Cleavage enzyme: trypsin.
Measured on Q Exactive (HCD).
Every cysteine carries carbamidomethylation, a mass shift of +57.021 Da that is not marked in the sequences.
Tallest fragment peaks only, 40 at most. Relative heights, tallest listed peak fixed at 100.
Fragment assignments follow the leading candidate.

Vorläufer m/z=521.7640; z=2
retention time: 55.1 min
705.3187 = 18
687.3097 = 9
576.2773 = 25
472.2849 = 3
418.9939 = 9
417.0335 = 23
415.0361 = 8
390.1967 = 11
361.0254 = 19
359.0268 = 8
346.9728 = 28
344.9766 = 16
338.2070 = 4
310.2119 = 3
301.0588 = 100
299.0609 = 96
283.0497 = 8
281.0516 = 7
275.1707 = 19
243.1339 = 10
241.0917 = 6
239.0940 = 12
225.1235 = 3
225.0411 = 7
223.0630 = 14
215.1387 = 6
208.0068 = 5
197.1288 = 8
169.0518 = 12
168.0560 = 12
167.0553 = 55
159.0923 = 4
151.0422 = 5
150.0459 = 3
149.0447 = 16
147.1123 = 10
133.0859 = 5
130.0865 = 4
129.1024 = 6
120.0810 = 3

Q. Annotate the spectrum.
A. y1-H2O = 129.10; y1-NH3 = 130.09; y1 = 147.11; Imm-W = 159.09; a2 = 197.13; b2 = 225.12; y3 = 275.17; a3 = 310.21; b3 = 338.21; y4 = 390.20; y5 = 576.28; y6-H2O = 687.31; y6 = 705.32

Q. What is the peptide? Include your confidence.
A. (-17.03)-QLLEWDGAK
Certainty: very high
Alternative assignments: none

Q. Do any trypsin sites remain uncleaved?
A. Zero.

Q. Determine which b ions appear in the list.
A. b2 and b3.